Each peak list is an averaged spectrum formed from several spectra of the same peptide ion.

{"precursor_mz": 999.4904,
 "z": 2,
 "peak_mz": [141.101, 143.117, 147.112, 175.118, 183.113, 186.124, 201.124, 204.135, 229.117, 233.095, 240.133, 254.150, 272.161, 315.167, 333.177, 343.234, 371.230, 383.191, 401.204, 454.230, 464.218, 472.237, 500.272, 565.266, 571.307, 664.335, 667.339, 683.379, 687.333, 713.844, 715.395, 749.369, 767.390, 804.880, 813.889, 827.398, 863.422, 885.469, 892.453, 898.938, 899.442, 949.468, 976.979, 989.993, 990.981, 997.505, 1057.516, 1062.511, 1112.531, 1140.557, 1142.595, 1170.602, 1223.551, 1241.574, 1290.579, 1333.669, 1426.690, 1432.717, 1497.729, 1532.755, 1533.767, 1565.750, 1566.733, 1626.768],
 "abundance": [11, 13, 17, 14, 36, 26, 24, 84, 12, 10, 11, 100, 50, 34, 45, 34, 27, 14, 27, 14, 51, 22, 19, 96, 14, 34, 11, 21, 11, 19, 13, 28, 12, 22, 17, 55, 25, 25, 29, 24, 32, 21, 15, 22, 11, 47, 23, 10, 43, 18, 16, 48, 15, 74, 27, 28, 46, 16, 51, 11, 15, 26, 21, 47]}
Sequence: VTAVEAK[Carboxymethyl]EDGIYVTMEGK
Confidence: near certain
Share of listed intensity explained: 55% | Cleavages seen: 15 of 17 | Order taken from the database: V1-T2, G10-I11
Marked peaks:
147.112 y1
183.113 b2-H2O
186.124 y2-H2O
201.124 b2
204.135 y2
229.117 int. VE
233.095 int. TM
254.150 b3-H2O
272.161 b3
315.167 y3-H2O
333.177 y3
343.234 a4
371.230 b4
401.204 int. TAVE
464.218 y4
500.272 b5
565.266 y5
571.307 b6
664.335 y6
827.398 y7
899.442 y16++
990.981 precursor-NH3++
997.505 y9
1112.531 y10
1241.574 y11

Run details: Sample origin: Escherichia coli. The method of fragmentation was HCD.